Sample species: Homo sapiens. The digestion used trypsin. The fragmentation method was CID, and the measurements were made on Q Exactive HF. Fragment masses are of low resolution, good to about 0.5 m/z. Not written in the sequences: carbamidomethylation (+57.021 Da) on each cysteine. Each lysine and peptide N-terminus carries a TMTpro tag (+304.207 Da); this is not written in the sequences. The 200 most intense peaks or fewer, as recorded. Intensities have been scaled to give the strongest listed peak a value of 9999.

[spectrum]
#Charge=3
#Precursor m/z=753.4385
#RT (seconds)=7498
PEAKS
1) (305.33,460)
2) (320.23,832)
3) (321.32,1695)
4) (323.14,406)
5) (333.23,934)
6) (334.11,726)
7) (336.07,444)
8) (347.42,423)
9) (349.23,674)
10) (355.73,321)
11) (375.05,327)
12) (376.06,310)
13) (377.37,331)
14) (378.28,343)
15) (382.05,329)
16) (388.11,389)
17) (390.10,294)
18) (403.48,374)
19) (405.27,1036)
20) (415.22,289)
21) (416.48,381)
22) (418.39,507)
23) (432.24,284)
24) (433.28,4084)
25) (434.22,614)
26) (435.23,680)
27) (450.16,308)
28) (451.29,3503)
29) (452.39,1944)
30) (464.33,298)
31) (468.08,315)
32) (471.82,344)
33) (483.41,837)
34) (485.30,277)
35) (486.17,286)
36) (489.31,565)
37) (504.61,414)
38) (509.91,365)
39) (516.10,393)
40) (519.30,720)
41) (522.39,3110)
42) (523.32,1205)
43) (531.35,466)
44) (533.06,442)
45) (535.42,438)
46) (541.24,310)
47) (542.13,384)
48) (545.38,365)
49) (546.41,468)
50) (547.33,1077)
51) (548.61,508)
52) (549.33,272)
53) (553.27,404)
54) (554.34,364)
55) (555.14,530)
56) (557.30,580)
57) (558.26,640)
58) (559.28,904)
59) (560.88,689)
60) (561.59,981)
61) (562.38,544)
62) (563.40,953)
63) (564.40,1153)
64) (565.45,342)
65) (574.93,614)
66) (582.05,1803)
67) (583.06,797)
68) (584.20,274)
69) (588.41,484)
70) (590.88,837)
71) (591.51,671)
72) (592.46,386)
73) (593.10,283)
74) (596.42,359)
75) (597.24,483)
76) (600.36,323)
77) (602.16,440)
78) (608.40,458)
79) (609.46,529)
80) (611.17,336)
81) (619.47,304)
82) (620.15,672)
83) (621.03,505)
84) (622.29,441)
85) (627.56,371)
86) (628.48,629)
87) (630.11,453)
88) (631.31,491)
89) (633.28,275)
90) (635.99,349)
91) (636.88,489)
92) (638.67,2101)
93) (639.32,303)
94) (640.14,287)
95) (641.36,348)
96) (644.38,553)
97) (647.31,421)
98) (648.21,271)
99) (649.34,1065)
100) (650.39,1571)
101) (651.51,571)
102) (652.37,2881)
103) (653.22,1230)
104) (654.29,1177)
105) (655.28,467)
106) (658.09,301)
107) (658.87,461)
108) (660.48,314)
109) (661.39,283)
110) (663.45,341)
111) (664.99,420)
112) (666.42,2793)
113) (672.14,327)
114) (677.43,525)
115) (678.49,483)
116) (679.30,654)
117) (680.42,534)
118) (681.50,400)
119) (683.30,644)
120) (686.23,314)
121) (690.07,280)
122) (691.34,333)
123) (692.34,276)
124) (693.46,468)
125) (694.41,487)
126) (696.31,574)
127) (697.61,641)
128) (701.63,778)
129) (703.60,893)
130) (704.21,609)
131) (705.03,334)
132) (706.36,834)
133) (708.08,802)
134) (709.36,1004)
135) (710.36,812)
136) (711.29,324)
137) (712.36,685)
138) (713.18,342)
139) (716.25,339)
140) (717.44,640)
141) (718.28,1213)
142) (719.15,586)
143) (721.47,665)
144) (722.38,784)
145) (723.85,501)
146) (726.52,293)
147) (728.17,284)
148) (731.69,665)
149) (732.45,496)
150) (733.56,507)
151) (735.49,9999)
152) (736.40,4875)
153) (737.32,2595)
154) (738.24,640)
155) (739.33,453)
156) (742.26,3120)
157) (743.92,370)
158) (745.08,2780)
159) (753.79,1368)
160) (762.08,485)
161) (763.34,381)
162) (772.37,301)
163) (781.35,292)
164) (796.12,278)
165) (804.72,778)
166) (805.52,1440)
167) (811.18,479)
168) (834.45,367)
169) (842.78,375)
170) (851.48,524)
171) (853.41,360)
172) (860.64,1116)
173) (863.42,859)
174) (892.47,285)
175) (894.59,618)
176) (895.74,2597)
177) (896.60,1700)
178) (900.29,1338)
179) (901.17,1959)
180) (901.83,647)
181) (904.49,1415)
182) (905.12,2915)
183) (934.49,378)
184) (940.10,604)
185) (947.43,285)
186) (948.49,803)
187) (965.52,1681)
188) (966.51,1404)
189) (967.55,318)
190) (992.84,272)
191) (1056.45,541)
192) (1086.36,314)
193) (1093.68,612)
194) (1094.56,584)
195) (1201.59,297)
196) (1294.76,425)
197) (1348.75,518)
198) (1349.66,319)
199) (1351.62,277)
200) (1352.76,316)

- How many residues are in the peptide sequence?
  15 residues in total.

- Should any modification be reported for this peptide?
  No, there is none to report.

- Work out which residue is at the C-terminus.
  K (lysine).

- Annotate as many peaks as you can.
  433.28 y1-H2O, 434.22 y1-H2O isotope, 451.29 y1, 483.41 y6^2+ or b6^2+, 522.39 y2, 523.32 y2 isotope, 547.33 b7^2+, 563.40 b2-H2O, 582.05 b8-H2O^2+, 590.88 b8^2+, 650.39 y3, 651.51 y3 isotope, 666.42 a3, 694.41 b3, 851.48 y5, 894.59 b5, 904.49 b14^2+, 948.49 y6-NH3, 965.52 y6, 1093.68 b7

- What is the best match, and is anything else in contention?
  YLLSLAQSLNNSQAK, firm, 99%